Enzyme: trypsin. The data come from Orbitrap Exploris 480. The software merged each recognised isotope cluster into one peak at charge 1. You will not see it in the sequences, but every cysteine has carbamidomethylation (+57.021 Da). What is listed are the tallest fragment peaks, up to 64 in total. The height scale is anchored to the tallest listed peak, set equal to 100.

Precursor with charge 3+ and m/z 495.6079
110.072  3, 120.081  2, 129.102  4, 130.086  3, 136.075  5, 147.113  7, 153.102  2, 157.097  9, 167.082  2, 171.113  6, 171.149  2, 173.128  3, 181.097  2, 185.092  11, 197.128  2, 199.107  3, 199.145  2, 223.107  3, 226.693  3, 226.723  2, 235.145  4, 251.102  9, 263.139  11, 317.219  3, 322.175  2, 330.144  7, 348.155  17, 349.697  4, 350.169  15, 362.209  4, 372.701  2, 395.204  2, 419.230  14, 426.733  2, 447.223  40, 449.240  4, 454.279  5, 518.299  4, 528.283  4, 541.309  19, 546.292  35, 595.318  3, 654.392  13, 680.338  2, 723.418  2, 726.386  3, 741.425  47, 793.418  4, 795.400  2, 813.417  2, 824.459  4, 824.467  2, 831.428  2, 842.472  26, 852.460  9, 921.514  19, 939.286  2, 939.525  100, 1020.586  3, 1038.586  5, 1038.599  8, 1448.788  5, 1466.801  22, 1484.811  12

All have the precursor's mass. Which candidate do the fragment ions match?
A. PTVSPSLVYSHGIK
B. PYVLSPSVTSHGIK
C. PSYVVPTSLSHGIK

Select C (PSYVVPTSLSHGIK). Matched b and y ions stand at 5 for A, 5 for B and 14 for C.

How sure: 0.99
Marked peaks:
ion	m/z
y9+	939.53
y7+	741.43
b4+	447.22
b5+	546.29
y8+	842.47
y9-H2O+	921.51
y5+	541.31
b3+	348.16
int. SYV	350.17
a4+	419.23
y6+	654.39
p+	1484.81
int. YV	263.14
b2+	185.09
a2+	157.10
int. SY	251.10
y10+	1038.60
b3-H2O+	330.14
y1+	147.11
int. GI	171.11
y4+	454.28
Imm-Y	136.08
int. YV-CO	235.15
a5+	518.30
b5-H2O+	528.28
y8-H2O+	824.46
int. SYVV	449.24
y1-H2O+	129.10
y7-H2O++	362.21
int. PT	199.11
y1-NH3+	130.09
y10-H2O+	1020.59
b7-H2O+	726.39
y3+	317.22
int. SY-CO	223.11
Imm-H	110.07
b8-H2O+	813.42
y7-H2O+	723.42
b2-H2O+	167.08
int. PT-H2O	181.10
int. VV	199.15
int. VP	197.13
int. VV-CO	171.15
b8+	831.43
int. LSHG	395.20